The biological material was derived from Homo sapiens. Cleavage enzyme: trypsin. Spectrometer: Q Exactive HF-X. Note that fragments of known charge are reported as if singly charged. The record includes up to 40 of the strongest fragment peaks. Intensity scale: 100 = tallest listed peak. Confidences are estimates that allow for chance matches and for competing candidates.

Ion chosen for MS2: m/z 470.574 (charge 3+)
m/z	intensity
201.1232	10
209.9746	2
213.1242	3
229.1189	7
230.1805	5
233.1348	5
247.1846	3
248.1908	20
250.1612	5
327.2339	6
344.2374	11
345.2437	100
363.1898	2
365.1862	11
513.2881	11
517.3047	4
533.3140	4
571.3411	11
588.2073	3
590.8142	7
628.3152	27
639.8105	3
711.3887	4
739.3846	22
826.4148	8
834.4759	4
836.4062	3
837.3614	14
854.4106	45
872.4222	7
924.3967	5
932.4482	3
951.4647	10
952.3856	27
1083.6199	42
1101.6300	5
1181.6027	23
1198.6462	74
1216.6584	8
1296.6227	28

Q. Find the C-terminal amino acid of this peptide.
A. Lysine [K].

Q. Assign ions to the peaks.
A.
248.1908 → y(2)+
345.2437 → y(3)+
571.3411 → y(5)+
932.4482 → y(8)+
1181.6027 → y(10)+
1296.6227 → y(11)+
229.1189 → b(2)+
230.1805 → y(2)-H2O+
327.2339 → y(3)-H2O+
834.4759 → y(8)-H3PO4+
1083.6199 → y(10)-H3PO4+
1198.6462 → y(11)-H3PO4+
639.8105 → y(11)-H2O++
201.1232 → a(2)+
250.1612 → internal-SR[Label:13C(6)]
365.1862 → internal-DSR[Label:13C(6)]
588.2073 → internal-PPS[Phospho]PE

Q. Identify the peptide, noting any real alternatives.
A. IDSR[Label:13C(6)]PPS[Phospho]PEPPK[Label:2H(4)] - high, 98%

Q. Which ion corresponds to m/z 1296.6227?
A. Peak at m/z 1296.6227, assigned y(11)+: the last 11 residues (DSRPPSPEPPK), charge 1+.

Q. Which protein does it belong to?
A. Zinc finger homeobox protein 3 (ZFHX3, Q15911), residues 2224 to 2235.

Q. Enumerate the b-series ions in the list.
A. b2.